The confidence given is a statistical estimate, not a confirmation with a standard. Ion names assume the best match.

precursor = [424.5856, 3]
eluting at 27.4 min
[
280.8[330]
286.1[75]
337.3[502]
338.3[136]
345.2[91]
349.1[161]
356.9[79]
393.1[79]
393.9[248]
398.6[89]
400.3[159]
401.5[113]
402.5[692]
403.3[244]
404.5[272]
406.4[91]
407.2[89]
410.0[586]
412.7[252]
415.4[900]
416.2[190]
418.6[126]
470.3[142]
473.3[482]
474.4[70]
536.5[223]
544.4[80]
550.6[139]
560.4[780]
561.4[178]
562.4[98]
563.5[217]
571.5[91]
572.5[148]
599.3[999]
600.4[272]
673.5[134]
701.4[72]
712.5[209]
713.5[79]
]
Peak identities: y4 (473.3); y5 +S (560.4); y5 2+ (280.8); y6 +I (673.5); y6 2+ (337.3); b4 (470.3); b5 +E (599.3); b6 +I (712.5); b6 2+ (356.9); b7 2+ +S (400.3); b10 2+ +GIR (563.5); y2-NH3 (286.1); y4 isotope (474.4); y5 isotope (561.4); b5 isotope (600.4); b6 isotope (713.5)
Likeliest peptide: AREIEISGIRK
Assignment confidence: 0.99
Modified residues: none
Formula: C54H98N18O17
Error: -0.6 ppm
Explained intensity: 47%
Bond coverage: 5 of 10
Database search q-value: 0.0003
Protein match: Probable N-acetyl-LL-diaminopimelate aminotransferase (dapX, P16524)
Protein positions: 9-19
Taxon: Bacillus subtilis
Neutral mass: 1270.735 Da

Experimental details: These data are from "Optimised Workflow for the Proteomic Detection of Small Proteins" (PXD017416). Sample species: Bacillus subtilis subsp. subtilis str. 168. Proteins were digested with trypsin. The fragments were produced by CID. Fragment tolerance: 0.5 m/z.